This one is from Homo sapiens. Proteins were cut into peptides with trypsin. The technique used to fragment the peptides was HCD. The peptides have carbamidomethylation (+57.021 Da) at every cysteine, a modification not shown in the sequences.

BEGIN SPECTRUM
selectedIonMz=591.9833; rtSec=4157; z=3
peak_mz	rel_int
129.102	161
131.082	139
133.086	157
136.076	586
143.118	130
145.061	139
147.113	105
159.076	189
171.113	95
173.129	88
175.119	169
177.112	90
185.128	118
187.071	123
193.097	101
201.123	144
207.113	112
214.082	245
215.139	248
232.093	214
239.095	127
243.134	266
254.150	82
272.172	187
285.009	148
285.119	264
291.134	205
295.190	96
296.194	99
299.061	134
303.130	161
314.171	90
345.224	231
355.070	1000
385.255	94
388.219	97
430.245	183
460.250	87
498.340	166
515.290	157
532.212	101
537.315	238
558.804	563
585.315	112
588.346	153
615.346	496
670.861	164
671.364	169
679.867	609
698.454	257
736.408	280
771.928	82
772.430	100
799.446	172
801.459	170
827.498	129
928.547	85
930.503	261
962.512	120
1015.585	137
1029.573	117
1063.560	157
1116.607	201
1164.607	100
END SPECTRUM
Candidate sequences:
1. SGSALELSVENVKN(+0.98)GIR | 0.99
PTMs: deamidation on N14; Precursor mass error: +0.7 ppm; Backbone bonds with an ion: 13 of 16; Taxon: Homo sapiens; Order not fixed by the main ion series: S1-G2, N11-V12, G15-I16
Ion assignments: [(679.867, "y(12) 2+"), (558.804, "y(10) 2+"), (615.346, "y(11) 2+"), (736.408, "y(13) 2+"), (243.134, "int LE"), (285.119, "b(4)-H2O"), (930.503, "y(8)"), (215.139, "int LE-CO"), (214.082, "b(3)-H2O"), (345.224, "y(3)"), (232.093, "b(3)"), (1116.607, "y(10)"), (159.076, "int SA"), (801.459, "y(7)"), (671.364, "y(12)-H2O 2+ isotope"), (175.119, "y(1)"), (670.861, "y(12)-H2O 2+"), (303.130, "b(4)"), (515.290, "y(9) 2+"), (588.346, "y(5)"), (201.123, "int LS"), (131.082, "int SA-CO"), (145.061, "b(2)"), (143.118, "int GI-CO"), (185.128, "int AL"), (1029.573, "y(9)"), (772.430, "y(14) 2+ isotope"), (171.113, "int GI"), (314.171, "int ALE"), (173.129, "int LS-CO"), (460.250, "y(4)"), (771.928, "y(14) 2+")]